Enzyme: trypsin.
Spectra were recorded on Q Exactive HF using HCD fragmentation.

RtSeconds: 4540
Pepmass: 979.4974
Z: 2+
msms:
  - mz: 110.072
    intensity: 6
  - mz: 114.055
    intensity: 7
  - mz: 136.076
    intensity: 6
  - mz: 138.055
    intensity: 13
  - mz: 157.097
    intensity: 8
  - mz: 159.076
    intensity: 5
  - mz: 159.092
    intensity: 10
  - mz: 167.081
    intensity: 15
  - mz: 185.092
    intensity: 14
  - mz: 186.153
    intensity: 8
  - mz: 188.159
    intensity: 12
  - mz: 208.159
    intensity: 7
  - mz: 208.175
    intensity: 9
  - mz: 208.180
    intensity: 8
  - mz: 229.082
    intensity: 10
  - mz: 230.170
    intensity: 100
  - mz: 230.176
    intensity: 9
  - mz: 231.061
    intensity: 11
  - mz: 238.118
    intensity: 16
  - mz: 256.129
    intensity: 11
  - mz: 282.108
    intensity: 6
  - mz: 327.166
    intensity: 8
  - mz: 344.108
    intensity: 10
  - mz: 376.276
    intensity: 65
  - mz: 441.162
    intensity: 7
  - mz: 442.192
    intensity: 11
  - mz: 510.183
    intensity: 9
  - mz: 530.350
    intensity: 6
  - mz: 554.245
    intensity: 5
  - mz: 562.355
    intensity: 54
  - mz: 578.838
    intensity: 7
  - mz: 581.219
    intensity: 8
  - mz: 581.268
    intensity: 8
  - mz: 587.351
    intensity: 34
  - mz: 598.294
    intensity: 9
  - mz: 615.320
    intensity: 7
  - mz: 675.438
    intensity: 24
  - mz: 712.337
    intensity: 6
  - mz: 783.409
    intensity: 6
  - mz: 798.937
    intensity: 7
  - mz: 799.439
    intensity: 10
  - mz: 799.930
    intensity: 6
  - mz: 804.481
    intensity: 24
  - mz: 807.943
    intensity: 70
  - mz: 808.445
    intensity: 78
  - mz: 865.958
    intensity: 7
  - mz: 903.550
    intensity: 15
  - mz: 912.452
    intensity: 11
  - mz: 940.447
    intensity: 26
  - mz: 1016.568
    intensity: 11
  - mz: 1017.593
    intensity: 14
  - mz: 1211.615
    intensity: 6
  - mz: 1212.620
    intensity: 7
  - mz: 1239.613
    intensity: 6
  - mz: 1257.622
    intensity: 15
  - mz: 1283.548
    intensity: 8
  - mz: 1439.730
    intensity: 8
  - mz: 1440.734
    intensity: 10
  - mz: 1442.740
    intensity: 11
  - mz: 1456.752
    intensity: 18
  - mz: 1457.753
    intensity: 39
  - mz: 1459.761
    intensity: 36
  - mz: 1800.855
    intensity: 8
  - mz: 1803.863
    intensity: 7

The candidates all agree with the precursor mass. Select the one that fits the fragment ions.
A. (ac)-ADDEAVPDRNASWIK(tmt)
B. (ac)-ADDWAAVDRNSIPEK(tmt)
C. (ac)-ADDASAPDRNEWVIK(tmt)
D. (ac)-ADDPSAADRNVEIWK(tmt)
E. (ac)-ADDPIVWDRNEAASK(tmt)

D ((ac)-ADDPSAADRNVEIWK(tmt)).

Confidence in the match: very strong
Identified fragments: 114.055: b1 | 159.092: immonium W | 229.082: b2 | 230.170: whole tag | 238.118: PSA-18 internal | 256.129: PSA internal | 327.166: PSAA internal | 344.108: b3 | 376.276: y1 | 441.162: b4 | 442.192: PSAAD internal | 510.183: b5-18 | 562.355: y2 | 578.838: y7-17^2+ | 581.219: b6-18 | 587.351: y7^2+ | 598.294: PSAADR internal | 675.438: y3 | 798.937: y12-18^2+ | 799.439: y12-18^2+ 13C | 804.481: y4 | 807.943: y12^2+ | 808.445: y12^2+ 13C | 903.550: y5 | 1017.593: y6 | 1283.548: b12